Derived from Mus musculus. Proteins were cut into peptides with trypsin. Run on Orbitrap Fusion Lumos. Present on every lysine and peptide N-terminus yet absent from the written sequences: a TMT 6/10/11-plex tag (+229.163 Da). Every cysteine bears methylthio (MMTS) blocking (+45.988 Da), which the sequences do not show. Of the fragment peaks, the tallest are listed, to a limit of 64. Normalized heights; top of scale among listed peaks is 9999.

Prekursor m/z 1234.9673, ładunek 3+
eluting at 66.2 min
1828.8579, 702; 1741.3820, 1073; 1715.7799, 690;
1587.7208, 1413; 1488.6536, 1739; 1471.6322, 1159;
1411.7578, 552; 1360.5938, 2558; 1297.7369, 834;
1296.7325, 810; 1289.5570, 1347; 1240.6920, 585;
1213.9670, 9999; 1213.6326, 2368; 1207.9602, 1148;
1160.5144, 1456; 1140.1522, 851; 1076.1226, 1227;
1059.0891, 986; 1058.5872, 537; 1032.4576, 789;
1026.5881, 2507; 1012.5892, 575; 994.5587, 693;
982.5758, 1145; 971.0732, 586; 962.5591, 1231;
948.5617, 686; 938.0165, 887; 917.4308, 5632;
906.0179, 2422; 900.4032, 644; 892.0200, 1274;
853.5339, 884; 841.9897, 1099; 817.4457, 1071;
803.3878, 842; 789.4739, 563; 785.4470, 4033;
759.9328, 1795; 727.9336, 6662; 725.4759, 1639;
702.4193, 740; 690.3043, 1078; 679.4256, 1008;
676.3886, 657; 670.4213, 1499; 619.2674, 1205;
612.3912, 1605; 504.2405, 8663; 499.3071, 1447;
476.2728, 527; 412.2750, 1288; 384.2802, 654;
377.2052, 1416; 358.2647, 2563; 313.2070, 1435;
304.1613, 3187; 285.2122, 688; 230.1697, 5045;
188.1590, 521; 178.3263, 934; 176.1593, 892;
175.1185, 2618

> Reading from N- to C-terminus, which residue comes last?
R = arginine.

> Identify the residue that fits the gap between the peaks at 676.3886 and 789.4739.
It works out to 113.0853, which fits leucine or isoleucine (L/I) (residue mass 113.0841).

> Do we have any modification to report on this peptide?
Yes, it has oxidation on M1 and deamidation on N9.

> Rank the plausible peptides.
M(+15.99)VSLLQEKN(+0.98)DLQLQVQAEQDNLADAEER
Estimated confidence: 0.95
Next best: M(+15.99)VSLLQ(+0.98)EKNDLQLQVQAEQDNLADAEER (0.05)
Localization is not certain.

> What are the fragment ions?
y_1: 175.1185
whole tag: 230.1697
y_2: 304.1613
b_1: 377.2052
b_2-64: 412.2750
b_2: 476.2728
b_3-64: 499.3071
y_4: 504.2405
b_4-64: 612.3912
y_5: 619.2674
b_4: 676.3886
y_6: 690.3043
b_8^2: 702.4193
b_5-64: 725.4759
b_9^2: 759.9328
b_5: 789.4739
y_7: 803.3878
b_10^2: 817.4457
b_6-64: 853.5339
y_8-17: 900.4032
y_8: 917.4308
b_12^2: 938.0165
b_7-64: 982.5758
b_13^2: 994.5587
y_9: 1032.4576
b_14^2: 1058.5872
b_14^2 M+1: 1059.0891
y_10: 1160.5144
prec-64^3: 1213.6326
y_11: 1289.5570
y_12: 1360.5938
y_13-17: 1471.6322
y_13: 1488.6536
y_14: 1587.7208
y_15: 1715.7799
y_16: 1828.8579